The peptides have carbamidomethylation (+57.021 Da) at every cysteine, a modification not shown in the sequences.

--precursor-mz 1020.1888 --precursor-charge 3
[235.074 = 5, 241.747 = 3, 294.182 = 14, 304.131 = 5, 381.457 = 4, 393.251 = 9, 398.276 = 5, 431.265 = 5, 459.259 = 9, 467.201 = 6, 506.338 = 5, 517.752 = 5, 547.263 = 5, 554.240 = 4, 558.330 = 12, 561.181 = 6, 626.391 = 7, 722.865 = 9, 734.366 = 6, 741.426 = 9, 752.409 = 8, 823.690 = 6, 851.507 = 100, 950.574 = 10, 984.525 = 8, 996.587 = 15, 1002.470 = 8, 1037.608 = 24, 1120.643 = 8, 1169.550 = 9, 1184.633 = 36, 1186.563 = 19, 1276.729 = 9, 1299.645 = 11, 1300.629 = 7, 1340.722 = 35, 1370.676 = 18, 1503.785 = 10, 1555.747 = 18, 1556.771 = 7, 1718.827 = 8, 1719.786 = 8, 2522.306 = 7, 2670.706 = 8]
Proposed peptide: VGKLDIDENSDIAGQYGVM[Oxidation]SVPTFLVFK, very strong
Modified residues: oxidation on M19 | Calculated mass: 3057.5369 Da | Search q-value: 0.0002 | From protein: Thioredoxin (trxA, B0MFM0) | Measured neutral mass: 3057.545 Da | Order not shown by the fragments: V1-L4, D5-I6, E8-D11, G14-Q15, G17-V18, P22-F24, F27-K28
Labelled peaks:
- y7, 851.507
- y10, 1184.633
- y12, 1340.722
- y9, 1037.608
- b11, 1186.563
- b13, 1370.676
- b15, 1555.747
- y2, 294.182
- int(PTFLV), 558.330
- b12, 1299.645
- y8, 950.574
- y13, 1503.785
- int(PTFL), 459.259
- b7, 741.426
- b11-NH3, 1169.550
- y3, 393.251
- y12-CH4SO, 1276.729
- y10-CH4SO, 1120.643
- y13 2+, 752.409
- b19-H2O 2+, 1002.470
- b16, 1718.827
- b6, 626.391
- int(M[Oxidation]S), 235.074
- b4, 398.276
- y4, 506.338

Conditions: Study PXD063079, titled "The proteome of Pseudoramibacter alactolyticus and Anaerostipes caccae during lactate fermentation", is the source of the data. The study covers Anaerostipes caccae and Pseudoramibacter alactolyticus. The sample: material: cells; time: mid-exponential phase. Protein cleavage by trypsin. Fragmentation by HCD; spectra measured on Q Exactive.